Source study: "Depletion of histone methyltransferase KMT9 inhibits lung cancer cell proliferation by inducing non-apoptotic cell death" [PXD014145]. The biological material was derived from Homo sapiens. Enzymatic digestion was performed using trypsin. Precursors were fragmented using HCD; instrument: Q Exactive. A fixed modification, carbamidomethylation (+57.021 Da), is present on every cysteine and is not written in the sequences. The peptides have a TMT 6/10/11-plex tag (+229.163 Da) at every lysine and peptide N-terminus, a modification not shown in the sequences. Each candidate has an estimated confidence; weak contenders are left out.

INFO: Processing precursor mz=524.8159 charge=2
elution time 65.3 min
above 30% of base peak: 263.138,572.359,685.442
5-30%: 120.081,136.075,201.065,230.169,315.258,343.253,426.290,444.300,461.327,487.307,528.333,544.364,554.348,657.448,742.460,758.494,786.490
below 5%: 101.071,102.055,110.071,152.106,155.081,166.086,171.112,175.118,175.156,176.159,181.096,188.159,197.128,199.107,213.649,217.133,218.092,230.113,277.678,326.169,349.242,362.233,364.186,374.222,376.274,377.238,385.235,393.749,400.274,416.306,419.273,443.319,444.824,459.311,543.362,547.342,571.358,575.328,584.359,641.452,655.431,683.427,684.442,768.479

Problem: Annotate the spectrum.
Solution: {"y1": 166.086, "y2": 263.138, "y3": 364.186, "b1": 343.253, "b2": 444.300, "b3": 572.359, "b4": 685.442, "b5": 786.490, "b2-H2O": 426.290, "b3-H2O": 554.348, "b5-H2O": 768.479, "a1": 315.258, "a2": 416.306, "a3": 544.364, "a4": 657.448, "a5": 758.494, "int TP-CO": 171.112, "int TP-H2O": 181.096, "int TP": 199.107, "int TQ": 230.113, "imm. Q": 101.071, "imm. F": 120.081, "whole tag": 230.169}

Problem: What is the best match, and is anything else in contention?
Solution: ITQLTPF (confident, 98%)

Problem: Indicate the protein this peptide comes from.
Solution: Long-chain fatty acid transport protein 2 (SLC27A2, O14975), residues 429 to 435.

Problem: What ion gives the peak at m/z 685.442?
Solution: mz=685.442; ion=b4; description=the first 4 residues (ITQL), charge 1+

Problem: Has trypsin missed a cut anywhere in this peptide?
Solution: Missed sites: 0.

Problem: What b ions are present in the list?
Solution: b1, b2, b3, b4 and b5.